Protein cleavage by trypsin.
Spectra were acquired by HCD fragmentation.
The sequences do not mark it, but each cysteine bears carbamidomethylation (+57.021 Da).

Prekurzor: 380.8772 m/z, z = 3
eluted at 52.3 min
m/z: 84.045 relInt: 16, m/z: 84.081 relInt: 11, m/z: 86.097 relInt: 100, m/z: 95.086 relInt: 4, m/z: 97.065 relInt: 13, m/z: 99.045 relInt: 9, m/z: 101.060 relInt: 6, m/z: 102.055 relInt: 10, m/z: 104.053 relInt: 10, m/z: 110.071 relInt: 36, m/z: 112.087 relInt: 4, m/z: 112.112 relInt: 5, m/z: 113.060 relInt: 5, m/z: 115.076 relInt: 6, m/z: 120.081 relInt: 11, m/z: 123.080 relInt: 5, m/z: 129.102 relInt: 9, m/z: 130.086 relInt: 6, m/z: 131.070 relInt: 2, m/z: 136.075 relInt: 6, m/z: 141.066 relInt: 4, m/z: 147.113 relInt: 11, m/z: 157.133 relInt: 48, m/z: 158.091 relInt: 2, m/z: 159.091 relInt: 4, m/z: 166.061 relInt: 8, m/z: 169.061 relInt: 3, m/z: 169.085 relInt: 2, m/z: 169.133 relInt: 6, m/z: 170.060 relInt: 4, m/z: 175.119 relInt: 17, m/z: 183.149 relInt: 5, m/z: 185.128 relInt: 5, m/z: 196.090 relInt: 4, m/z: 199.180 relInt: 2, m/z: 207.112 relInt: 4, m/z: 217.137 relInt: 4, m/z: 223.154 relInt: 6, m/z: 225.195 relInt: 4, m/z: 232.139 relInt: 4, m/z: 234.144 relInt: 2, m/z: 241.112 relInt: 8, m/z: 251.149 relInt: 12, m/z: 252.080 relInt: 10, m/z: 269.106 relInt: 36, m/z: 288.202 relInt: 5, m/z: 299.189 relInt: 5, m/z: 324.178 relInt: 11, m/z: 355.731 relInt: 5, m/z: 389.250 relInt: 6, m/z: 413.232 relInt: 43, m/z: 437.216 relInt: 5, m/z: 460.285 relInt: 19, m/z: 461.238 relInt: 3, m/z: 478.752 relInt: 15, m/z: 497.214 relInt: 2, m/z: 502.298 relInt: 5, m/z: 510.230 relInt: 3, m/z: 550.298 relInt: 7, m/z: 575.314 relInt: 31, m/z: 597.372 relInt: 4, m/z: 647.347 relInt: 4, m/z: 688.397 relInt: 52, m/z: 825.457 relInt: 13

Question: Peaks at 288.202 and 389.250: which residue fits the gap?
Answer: The gap comes to 101.048. The residue that fits is threonine (T), residue mass 101.048.

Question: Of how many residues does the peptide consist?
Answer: The peptide is 10 residues long.

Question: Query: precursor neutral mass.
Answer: The m/z less the proton mass (1.00728), all multiplied by 3, is 1139.610 Da.

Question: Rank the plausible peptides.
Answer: ALMHLN[Deamidated]ATLR 99%

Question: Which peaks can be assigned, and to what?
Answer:
86.10  imm. L/I
104.05  imm. M
110.07  imm. H
112.09  imm. R-17
157.13  a_2
158.09  y_1-17
175.12  y_1
185.13  b_2
223.15  internal-HL-28
241.11  internal-MH-28
251.15  internal-HL
269.11  internal-MH
288.20  y_2
389.25  y_3
413.23  y_7^2+
437.22  internal-HLN[Deamidated]A
460.29  y_4
478.75  y_8^2+
497.21  internal-MHLN[Deamidated]
575.31  y_5
688.40  y_6
825.46  y_7